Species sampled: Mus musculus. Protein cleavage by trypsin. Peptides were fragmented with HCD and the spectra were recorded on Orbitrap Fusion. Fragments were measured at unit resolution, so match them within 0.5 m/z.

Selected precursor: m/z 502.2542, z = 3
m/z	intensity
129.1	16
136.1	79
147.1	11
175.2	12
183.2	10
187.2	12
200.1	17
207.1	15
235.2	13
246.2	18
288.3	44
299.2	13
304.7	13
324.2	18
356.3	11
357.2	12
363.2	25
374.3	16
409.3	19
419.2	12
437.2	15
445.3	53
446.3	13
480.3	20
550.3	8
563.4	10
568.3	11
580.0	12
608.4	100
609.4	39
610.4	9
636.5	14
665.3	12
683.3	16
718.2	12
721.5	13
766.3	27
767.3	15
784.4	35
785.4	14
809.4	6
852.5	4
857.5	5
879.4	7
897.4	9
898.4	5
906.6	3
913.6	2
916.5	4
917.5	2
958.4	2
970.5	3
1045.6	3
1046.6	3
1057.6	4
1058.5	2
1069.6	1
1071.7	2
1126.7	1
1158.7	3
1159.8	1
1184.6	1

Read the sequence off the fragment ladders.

For precursor m/z 502.2542 and charge 3+: neutral mass 1503.741 Da.

y series, reading in from the C-terminus, initial value water plus a proton (19.018):
y1 147.1: +128.1 = K/Q
y2 246.2: +99.1 = V
y3 374.3: +128.1 = K/Q
y4 445.3: +71.0 = A
y5 608.4: +163.1 = Y
y6 721.5: +113.1 = L/I
Step from the final y ion to the whole peptide (MH+): 783.2 = unidentified residues

From a start of one proton (1.007), the b ions read from the N-terminal end:
b ion 187.2: +186.2 = a gap consistent with W, or A + D, or E + G, or S + V
b ion 324.2: +137.0 = H
b ion 437.2: +113.0 = L/I
b ion 568.3: +131.1 = M
b ion 683.3: +115.0 = D
b ion 784.4: +101.1 = T
b ion 897.4: +113.0 = L/I

From these steps alone: <186.2>HLMDTLYA(K/Q)V(K/Q). Mass does not tell L from I, so L stands for either.

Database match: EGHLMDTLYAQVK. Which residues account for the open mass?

EG accounts for the 186.2 gap (calc. 186.064).
Peptide mass: 1503.739 Da (calculated).

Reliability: confident, 99%
Fragment assignments: 129.1 y1-H2O+; 136.1 Y immonium; 147.1 y1+; 187.2 b2+; 246.2 y2+; 304.7 y5++; 324.2 b3+; 356.3 y3-H2O+; 357.2 y3-NH3+; 374.3 y3+; 409.3 a4+; 419.2 b4-H2O+; 437.2 b4+; 445.3 y4+; 446.3 y4+ 13C; 550.3 b5-H2O+; 568.3 b5+; 608.4 y5+; 609.4 y5+ 13C; 665.3 b6-H2O+; 683.3 b6+; 721.5 y6+; 766.3 b7-H2O+; 767.3 b7-H2O+ 13C; 784.4 b7+; 785.4 b7+ 13C; 879.4 b8-H2O+; 897.4 b8+; 898.4 b8+ 13C